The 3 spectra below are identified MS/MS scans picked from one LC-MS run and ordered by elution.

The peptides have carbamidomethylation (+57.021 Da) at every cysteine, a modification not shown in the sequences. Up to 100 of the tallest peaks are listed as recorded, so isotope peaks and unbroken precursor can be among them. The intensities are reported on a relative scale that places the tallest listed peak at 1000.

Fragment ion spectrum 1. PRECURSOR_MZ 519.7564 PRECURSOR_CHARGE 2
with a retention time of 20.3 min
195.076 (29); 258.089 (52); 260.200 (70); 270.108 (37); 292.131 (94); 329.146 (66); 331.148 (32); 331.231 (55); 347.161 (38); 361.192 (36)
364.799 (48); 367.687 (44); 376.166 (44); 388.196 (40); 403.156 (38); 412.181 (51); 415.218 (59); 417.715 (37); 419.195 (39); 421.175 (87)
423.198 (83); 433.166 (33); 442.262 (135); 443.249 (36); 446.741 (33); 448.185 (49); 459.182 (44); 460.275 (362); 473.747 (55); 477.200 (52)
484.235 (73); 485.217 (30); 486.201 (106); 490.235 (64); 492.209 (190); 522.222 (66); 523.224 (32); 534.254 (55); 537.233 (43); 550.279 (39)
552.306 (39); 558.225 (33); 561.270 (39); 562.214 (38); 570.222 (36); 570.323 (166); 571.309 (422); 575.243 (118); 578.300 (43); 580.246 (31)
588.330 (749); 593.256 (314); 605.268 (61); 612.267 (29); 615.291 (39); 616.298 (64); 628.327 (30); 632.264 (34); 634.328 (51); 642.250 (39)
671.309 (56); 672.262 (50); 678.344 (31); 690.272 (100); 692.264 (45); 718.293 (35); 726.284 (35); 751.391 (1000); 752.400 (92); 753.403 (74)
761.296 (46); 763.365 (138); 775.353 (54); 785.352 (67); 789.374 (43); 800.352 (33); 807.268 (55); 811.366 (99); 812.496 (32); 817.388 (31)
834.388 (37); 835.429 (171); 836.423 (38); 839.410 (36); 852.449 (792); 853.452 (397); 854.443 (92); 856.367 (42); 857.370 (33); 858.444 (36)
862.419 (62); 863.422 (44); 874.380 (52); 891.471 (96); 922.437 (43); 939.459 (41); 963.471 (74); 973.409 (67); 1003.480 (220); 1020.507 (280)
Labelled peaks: y2+ +LK 260.200, y3+ +A 331.231, y4+ +E 460.275, y5+ +Q 588.330, y6+ +Y 751.391, y7+ +T 852.449, y4-H2O+ 442.262, y4-NH3+ 443.249, y5-H2O+ 570.323, y5-NH3+ 571.309, y6-NH3++ 367.687, y7-NH3+ 835.429, y7-H2O++ 417.715, y8-H2O+ 963.471, b3-H2O+ 270.108, b4-H2O+ 433.166, b5-NH3+ 562.214, b6-H2O+ 690.272, b7-H2O+ 761.296, b8-H2O+ 874.380, int QEA 329.146, int YQEA 492.209, y6+ M+1 752.400, y6+ M+2 753.403, y7+ M+1 853.452
Candidate sequences:
1. GETYQEALK, near certain, 99%
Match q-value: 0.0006 | Measured neutral mass: 1037.498 Da

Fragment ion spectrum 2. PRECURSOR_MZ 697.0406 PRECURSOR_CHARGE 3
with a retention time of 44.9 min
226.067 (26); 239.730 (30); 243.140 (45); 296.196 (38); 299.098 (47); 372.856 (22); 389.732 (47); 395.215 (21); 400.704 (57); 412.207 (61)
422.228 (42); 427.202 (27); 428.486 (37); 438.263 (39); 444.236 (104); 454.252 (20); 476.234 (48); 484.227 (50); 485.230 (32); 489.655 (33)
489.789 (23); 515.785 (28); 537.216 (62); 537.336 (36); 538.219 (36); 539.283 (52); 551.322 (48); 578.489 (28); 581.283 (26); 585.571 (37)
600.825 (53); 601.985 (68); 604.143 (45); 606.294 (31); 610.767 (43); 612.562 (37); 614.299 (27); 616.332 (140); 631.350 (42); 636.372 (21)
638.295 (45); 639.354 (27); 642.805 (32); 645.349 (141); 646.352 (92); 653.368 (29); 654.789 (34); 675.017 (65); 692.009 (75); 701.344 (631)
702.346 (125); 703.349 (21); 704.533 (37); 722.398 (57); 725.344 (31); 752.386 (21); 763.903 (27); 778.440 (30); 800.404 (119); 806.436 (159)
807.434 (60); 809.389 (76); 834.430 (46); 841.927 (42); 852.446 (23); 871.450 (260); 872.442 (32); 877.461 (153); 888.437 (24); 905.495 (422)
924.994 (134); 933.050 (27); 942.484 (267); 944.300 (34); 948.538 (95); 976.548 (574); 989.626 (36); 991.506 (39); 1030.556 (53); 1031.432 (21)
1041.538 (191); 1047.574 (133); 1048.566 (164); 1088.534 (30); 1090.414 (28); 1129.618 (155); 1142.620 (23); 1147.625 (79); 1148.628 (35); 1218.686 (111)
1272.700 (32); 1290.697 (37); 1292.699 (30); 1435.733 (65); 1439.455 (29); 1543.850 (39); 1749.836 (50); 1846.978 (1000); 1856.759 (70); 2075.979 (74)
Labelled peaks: y4+ 476.234, y6+ +PQ 701.344, y7+ +V 800.404, y7++ 400.704, y8+ +A 871.450, y9+ +A 942.484, y10+ +V 1041.538, y18+ 1846.978, y18+++ 616.332, b8+ 852.446, b10+ +PV 1048.566, b11+ +V 1147.625, b12+ +A 1218.686, b13++ +A 645.349, b8-H2O+ 834.430, b10-H2O+ 1030.556, b10-H2O++ 515.785, b11-H2O+ 1129.618, b12-H2O++ 600.825, b13-NH3+ 1272.700, int PVV 296.196, int PVVAAV 537.336, y6+ M+1 702.346, y6+ M+2 703.349, b11+ M+1 1148.628
Candidate sequences:
1. EIPADKPTPVVAAVPQAEEK, very likely, 90%
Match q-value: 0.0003 | Measured neutral mass: 2088.100 Da

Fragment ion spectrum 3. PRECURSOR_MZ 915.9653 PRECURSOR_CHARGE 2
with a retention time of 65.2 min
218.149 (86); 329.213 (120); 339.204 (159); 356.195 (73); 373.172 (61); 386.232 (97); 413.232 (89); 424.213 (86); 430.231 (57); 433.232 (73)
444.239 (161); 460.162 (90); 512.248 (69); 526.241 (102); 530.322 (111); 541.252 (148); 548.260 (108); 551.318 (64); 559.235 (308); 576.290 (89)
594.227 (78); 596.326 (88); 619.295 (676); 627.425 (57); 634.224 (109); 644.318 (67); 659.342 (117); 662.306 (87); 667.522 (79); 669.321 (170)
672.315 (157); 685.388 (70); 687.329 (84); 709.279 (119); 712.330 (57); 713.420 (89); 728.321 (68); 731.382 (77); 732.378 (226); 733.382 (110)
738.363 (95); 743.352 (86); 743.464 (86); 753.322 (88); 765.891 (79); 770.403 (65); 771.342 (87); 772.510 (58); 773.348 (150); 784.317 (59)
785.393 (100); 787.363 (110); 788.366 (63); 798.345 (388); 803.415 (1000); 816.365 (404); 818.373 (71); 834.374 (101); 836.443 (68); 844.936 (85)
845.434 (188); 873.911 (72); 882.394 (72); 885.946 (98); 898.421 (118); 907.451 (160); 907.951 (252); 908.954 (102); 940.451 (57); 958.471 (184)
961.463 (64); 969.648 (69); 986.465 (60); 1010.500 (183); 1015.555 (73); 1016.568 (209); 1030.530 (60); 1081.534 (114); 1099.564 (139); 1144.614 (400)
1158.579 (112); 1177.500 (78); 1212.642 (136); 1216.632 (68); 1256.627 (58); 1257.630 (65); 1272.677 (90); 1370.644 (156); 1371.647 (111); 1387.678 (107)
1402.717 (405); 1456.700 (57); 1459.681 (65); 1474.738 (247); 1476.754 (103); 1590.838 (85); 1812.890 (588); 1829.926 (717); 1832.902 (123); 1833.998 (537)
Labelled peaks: y2+ +AK 218.149, y4+ +QS 433.232, y5+ +D 548.260, y6+ +A 619.295, y7+ +L 732.378, y8+ +A 803.415, y10+ +VI 1015.555, y11+ +E 1144.614, y12+ +Q 1272.677, y13+ +D 1387.678, y14+ +S 1474.738, y16++ +TI 844.936, b5+ 444.239, b7+ +DQ 687.329, b8+ +E 816.365, b11+ +VIA 1099.564, b12+ +L 1212.642, y14-H2O+ 1456.700, y15-H2O++ 785.393, b4-H2O+ 339.204, b6-H2O+ 541.252, b7-H2O+ 669.321, b8-H2O+ 798.345, b9-NH3+ 898.421, b10-H2O+ 1010.500, b11-H2O+ 1081.534, prec-NH3++ 907.451, int SDQE 460.162, y7+ M+1 733.382, prec-NH3++ M+1 907.951
Candidate sequences:
1. AATISDQEVIALADQSAK, near certain, 99%
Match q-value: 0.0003 | Measured neutral mass: 1829.916 Da

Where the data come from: Enzyme used for proteolysis: trypsin. Measured on timsTOF Pro.